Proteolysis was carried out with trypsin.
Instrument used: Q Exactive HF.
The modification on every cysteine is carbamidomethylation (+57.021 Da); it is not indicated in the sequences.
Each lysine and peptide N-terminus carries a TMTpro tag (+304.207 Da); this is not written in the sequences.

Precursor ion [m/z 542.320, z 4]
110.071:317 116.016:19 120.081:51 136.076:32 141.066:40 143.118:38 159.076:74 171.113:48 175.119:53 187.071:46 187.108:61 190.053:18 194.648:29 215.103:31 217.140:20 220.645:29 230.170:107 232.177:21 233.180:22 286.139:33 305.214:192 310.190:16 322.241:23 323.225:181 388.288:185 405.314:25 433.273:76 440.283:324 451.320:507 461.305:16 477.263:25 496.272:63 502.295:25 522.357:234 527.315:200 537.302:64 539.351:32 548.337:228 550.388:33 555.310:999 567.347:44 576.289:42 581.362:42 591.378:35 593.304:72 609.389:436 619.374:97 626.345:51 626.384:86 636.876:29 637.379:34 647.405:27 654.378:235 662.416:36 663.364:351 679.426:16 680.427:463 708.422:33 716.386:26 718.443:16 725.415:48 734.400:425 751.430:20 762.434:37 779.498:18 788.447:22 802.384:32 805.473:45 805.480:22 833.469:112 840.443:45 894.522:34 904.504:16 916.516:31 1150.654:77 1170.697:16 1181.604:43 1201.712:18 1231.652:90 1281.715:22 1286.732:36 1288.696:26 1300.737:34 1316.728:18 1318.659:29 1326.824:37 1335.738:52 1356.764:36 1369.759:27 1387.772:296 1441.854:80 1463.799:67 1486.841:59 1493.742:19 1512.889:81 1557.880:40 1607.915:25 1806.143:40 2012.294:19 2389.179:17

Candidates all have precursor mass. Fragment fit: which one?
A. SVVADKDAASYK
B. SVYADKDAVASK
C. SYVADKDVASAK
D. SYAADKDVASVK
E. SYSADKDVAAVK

Candidate C, SYVADKDVASAK.

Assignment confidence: 0.99
Ions assigned: 136.076 = imm(Y) | 141.066 = internal AS-H2O | 143.118 = internal VA-CO | 159.076 = internal AS | 171.113 = internal VA | 187.071 = internal AD | 187.108 = internal DV-CO | 215.103 = internal DV | 286.139 = internal VAD | 305.214 = whole tag | 451.320 = y1 | 522.357 = y2 | 527.315 = a2 | 537.302 = b2-H2O | 548.337 = internal DK | 555.310 = b2 | 591.378 = y3-H2O | 609.389 = y3 | 619.374 = internal ADK | 626.384 = a3 | 636.876 = b6++ | 637.379 = b6++ isotope | 647.405 = internal KDV | 654.378 = b3 | 662.416 = y4-H2O | 663.364 = internal DKD | 680.427 = y4 | 718.443 = internal VADK | 725.415 = b4 | 734.400 = internal ADKD | 762.434 = internal DKDV | 779.498 = y5 | 840.443 = b5 | 894.522 = y6 | 1326.824 = y7 | 1369.759 = b7-H2O | 1387.772 = b7 | 1441.854 = y8 | 1486.841 = b8 | 1512.889 = y9 | 1557.880 = b9